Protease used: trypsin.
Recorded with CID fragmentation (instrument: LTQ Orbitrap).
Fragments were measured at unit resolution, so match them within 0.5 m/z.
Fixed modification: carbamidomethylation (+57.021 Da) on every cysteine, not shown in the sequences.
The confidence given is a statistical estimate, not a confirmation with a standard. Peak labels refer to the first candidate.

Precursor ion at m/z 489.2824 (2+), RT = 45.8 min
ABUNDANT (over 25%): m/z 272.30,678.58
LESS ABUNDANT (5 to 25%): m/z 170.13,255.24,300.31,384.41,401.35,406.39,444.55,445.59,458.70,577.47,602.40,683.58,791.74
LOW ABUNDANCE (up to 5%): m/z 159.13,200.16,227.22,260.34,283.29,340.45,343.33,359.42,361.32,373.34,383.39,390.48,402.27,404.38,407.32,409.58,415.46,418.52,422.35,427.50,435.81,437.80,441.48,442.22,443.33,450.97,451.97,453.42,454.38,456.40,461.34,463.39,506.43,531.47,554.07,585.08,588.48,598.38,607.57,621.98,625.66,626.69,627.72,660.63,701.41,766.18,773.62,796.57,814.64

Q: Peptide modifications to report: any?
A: No modification to report.

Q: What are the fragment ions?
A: y2+ +LK 260.34, y3+ +V 359.42, y4+ +F 506.43, y5+ +A 577.47, y6+ +T 678.58, y7+ +L 791.74, b2+ +WL 300.31, b3+ +T 401.35, y7-H2O+ 773.62, b3-H2O+ 383.39, b4-H2O+ 454.38, a2+ 272.30, a3+ 373.34

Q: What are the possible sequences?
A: {"WLTAFVLK": "99%"}

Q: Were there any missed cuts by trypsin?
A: There are none.

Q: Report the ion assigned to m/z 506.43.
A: m/z 506.43, ion y4+, the last 4 residues (FVLK), charge 1+.